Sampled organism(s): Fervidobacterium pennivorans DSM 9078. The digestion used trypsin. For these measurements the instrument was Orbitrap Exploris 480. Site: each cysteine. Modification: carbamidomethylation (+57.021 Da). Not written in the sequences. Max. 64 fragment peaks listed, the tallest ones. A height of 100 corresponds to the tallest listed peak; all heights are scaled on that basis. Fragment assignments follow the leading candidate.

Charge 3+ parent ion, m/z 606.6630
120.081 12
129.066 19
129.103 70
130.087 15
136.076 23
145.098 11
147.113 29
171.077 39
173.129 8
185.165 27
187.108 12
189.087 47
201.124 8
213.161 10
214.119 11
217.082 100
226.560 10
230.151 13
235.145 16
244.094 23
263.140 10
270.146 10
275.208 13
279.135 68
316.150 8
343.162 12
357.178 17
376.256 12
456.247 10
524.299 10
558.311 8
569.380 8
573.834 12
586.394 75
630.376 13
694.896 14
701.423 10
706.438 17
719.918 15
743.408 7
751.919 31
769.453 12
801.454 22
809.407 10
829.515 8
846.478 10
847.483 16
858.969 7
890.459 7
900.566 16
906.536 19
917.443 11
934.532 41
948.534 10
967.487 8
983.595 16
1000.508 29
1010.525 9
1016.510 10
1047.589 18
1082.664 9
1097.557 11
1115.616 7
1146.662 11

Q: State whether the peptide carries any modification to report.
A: The answer is yes: oxidation on M8.

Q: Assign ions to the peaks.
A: 129.103 [y1-H2O], 130.087 [y1-NH3], 147.113 [y1], 185.165 [internal LV-CO], 189.087 [a2], 213.161 [internal LV], 214.119 [internal VN], 217.082 [b2], 230.151 [internal TK], 244.094 [internal NE], 275.208 [y2], 316.150 [b3], 343.162 [internal VNE], 357.178 [internal NEL], 376.256 [y3], 456.247 [internal VNEL], 524.299 [y9(2+)], 573.834 [y10(2+)], 586.394 [y5], 630.376 [y11(2+)], 694.896 [y12(2+)], 701.423 [y6], 719.918 [y13-CH4SO(2+)], 743.408 [y13-NH3(2+)], 751.919 [y13(2+)], 769.453 [y14-CH4SO(2+)], 801.454 [y14(2+)], 829.515 [y7], 858.969 [y15(2+)], 983.595 [y9-CH4SO], 1047.589 [y9], 1082.664 [y10-CH4SO], 1146.662 [y10]

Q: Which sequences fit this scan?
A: TDVNELVM[Oxidation]AKDPLTKK, 0.99

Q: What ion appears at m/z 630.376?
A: m/z 630.376 is labelled y11(2+), which refers to the last 11 residues (LVMAKDPLTKK), charge 2+.

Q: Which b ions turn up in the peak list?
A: b2 and b3.